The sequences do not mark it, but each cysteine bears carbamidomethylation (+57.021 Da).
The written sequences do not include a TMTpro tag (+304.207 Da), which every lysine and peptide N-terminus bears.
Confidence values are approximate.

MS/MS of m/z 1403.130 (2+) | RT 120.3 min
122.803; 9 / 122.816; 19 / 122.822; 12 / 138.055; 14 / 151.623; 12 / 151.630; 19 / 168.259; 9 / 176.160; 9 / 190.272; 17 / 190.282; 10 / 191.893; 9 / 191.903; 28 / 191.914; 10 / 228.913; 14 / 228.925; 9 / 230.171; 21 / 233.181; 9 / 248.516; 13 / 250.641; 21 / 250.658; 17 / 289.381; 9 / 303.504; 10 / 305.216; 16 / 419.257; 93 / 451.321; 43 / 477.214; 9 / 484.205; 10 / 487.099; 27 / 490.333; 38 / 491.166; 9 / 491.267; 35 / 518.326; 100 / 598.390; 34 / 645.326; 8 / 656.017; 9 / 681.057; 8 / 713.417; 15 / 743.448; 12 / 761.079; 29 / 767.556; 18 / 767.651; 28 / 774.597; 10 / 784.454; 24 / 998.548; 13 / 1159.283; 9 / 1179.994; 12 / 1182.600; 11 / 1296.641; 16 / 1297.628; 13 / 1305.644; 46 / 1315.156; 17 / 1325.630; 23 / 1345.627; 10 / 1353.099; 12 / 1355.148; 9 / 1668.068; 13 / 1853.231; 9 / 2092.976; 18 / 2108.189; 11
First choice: NVPQEES[+79.9663]LEDS[+79.9663]DVDADFK [0.99]
Mods: phosphorylation on S7 and phosphorylation on S11; Calculated monoisotopic mass: 2804.2328 Da; Explained intensity: 37%; Cleavages seen: 7 of 17; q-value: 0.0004; Protein: Importin subunit alpha-4 (Kpna3, O35344); Position in protein: 50-67; Residues whose order the peaks leave open: P3-D12, V13-D14
Fragment ions:
y1	451.321
y2	598.390
y3	713.417
y4	784.454
y6	998.548
b1	419.257
b2	518.326
y8-98	1182.600
y9-98	1297.628
a2	490.333
internal-PQEE	484.205
intact tag	305.216

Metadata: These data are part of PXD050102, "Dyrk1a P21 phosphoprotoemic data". Organism(s): Mus musculus. Sample details: material: whole brain; time: postnatal day 21; extract: phosphopeptide immunoaffinity enrichment. The protease here was trypsin. Fragmentation was carried out by HCD, with Orbitrap Fusion as the instrument.